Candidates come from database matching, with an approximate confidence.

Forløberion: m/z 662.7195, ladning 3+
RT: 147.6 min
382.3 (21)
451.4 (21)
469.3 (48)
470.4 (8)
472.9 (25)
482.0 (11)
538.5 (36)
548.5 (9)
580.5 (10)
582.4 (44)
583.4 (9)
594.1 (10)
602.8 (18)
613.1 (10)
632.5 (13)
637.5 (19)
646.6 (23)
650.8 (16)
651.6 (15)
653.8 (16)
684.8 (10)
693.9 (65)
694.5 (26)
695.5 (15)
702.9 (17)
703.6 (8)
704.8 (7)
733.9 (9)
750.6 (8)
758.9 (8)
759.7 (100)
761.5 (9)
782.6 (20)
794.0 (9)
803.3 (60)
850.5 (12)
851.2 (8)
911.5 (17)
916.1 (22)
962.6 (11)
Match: [TMTpro]-TLLEGSGLESIISIIH
Reliability: very strong, 99%
Monoisotopic mass: 1985.1369 Da
Bonds covered: 10 of 15
Neutral mass: 1985.137 Da
Peptide ends: one end was not made by the enzyme
Assignments: 759.7 is b12++, 693.9 is b11-H2O++, 803.3 is b13++, 469.3 is y4+, 582.4 is y5+, 538.5 is b8++, 646.6 is b10++, 916.1 is b15++, 382.3 is y3+, 782.6 is y7+, 637.5 is b10-H2O++, 602.8 is b9++, 911.5 is y8+, 702.9 is b11++, 695.5 is y6+, 632.5 is b3+, 962.6 is b7+, 594.1 is b9-H2O++, 761.5 is b4+, 583.4 is y5+ isotope, 794.0 is b13-H2O++, 470.4 is y4+ isotope, 750.6 is b12-H2O++

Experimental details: Sample from Homo sapiens. enzyme=trypsin. The instrument was Orbitrap Fusion Lumos, and the fragmentation method was CID. Fragment m/z values are accurate only to about 0.5.